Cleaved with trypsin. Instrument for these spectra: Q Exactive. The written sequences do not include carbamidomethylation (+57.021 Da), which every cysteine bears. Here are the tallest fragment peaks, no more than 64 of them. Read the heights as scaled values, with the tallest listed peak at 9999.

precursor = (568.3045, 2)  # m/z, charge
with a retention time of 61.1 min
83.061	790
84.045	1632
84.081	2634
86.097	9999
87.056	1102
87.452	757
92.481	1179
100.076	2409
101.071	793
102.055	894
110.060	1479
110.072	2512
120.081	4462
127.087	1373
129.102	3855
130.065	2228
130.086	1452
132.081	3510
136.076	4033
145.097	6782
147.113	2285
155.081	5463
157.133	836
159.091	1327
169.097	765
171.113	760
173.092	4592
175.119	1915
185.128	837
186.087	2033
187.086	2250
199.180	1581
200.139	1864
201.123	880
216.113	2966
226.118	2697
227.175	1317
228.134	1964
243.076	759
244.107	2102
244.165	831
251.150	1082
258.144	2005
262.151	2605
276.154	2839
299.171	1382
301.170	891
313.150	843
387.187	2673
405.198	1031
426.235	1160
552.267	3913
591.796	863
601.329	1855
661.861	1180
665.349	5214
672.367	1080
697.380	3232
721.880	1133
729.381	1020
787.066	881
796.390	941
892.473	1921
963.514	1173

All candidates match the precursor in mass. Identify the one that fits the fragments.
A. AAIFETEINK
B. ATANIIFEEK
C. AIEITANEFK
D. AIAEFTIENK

The answer is B. Matched b and y ions: 1 for A, 8 for B, 2 for C and 2 for D.

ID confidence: secure, 99%
Explained peaks: 147.113 is y(1), 276.154 is y(2), 405.198 is y(3), 552.267 is y(4), 665.349 is y(5), 892.473 is y(7), 963.514 is y(8), 173.092 is b(2), 129.102 is y(1)-H2O, 130.086 is y(1)-NH3, 258.144 is y(2)-H2O, 387.187 is y(3)-H2O, 155.081 is b(2)-H2O, 226.118 is b(3)-H2O, 145.097 is a(2), 186.087 is AN internal, 199.180 is II-CO internal, 200.139 is NI-CO internal, 227.175 is II internal, 228.134 is NI internal, 299.171 is ANI internal, 84.045 is Imm-E-H2O, 84.081 is Imm-K-NH3, 86.097 is Imm-L/I, 87.056 is Imm-N, 102.055 is Imm-E, 120.081 is Imm-F